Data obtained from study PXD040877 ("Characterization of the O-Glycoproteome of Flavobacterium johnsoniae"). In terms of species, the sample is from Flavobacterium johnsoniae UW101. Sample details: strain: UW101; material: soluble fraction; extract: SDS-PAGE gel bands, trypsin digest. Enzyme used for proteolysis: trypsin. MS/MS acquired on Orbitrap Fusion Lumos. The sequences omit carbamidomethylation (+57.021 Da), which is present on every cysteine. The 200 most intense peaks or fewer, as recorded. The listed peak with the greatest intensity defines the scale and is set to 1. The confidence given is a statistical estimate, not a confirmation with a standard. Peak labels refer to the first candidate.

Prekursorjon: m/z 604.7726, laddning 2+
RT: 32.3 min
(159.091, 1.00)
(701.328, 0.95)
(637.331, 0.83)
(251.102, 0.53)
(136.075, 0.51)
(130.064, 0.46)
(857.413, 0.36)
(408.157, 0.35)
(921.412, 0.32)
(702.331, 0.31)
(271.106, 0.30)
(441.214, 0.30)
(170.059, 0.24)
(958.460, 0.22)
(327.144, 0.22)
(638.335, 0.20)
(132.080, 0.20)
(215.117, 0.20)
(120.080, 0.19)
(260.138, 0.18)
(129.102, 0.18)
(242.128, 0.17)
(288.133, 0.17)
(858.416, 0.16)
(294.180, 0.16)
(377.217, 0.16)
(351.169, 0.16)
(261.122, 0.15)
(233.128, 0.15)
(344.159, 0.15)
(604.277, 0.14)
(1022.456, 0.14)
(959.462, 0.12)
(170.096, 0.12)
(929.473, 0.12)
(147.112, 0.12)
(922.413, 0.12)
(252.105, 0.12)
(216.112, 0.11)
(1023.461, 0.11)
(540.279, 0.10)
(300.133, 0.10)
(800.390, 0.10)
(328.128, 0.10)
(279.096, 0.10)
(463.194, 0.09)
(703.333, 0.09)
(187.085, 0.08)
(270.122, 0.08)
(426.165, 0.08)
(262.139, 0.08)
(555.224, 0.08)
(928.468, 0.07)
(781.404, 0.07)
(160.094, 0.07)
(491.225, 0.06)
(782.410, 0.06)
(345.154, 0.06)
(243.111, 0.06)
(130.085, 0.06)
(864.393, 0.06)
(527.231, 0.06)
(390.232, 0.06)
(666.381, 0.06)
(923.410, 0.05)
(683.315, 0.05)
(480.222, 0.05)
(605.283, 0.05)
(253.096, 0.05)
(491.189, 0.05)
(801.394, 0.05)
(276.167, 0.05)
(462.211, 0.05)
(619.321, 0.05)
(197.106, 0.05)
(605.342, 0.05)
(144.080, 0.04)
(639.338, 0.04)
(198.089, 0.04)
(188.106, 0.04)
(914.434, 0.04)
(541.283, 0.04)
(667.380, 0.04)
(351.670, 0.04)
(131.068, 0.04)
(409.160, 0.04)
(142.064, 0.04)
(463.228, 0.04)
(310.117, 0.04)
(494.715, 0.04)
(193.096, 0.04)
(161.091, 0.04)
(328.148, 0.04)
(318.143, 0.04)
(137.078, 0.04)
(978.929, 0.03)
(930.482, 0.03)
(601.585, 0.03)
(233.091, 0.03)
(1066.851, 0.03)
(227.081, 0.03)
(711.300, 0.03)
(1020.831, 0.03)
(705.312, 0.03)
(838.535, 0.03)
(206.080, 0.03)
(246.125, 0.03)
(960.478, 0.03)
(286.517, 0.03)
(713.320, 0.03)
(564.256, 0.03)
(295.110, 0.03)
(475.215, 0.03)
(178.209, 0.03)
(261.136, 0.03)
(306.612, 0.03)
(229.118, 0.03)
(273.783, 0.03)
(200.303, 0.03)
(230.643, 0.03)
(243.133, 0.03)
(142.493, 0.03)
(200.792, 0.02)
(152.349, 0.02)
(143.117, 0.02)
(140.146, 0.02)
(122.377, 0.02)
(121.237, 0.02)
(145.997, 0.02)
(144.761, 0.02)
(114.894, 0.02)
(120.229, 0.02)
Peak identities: 147.112 -> y(1); 294.180 -> y(2); 441.214 -> y(3); 701.328 -> y(5); 351.169 -> y(5)^2+; 864.393 -> y(6); 921.412 -> y(7); 1022.456 -> y(8); 288.133 -> b(2); 345.154 -> b(3); 129.102 -> y(1)-H2O; 130.085 -> y(1)-NH3; 276.167 -> y(2)-H2O; 377.217 -> y(3)-CH4SO; 540.279 -> y(4)-CH4SO; 637.331 -> y(5)-CH4SO; 800.390 -> y(6)-CH4SO; 857.413 -> y(7)-CH4SO; 958.460 -> y(8)-CH4SO; 270.122 -> b(2)-H2O; 327.144 -> b(3)-H2O; 260.138 -> a(2); 318.143 -> internal GYP; 408.157 -> internal PYM[+15.9949]; 555.224 -> internal PYM[+15.9949]F; 120.080 -> immonium F; 136.075 -> immonium Y; 159.091 -> immonium W; 137.078 -> immonium Y M+1; 160.094 -> immonium W M+1; 328.148 -> b(3)-H2O M+1; 351.670 -> y(5)^2+ M+1; 409.160 -> internal PYM[+15.9949] M+1; 541.283 -> y(4)-CH4SO M+1; 638.335 -> y(5)-CH4SO M+1; 639.338 -> y(5)-CH4SO M+2; 702.331 -> y(5) M+1; 703.333 -> y(5) M+2; 801.394 -> y(6)-CH4SO M+1; 858.416 -> y(7)-CH4SO M+1; 922.413 -> y(7) M+1; 923.410 -> y(7) M+2; 959.462 -> y(8)-CH4SO M+1; 1023.461 -> y(8) M+1
First choice: WTGYPYM[+15.9949]FK
Reliability: confident
Modifications: oxidation on M7 | Elemental formula: C60H77N11O14S | Precursor mass error: -5.4 ppm | Explained intensity: 58% | Protein match: Candidate bifunctional family GT51 beta-glycosyltransferase/PBP transpeptidase (Candidate murein polymerase) Glycosyltransferase family 51 (Fjoh_0889, A5FLJ8) | Residues: 650-658 | Species: Flavobacterium johnsoniae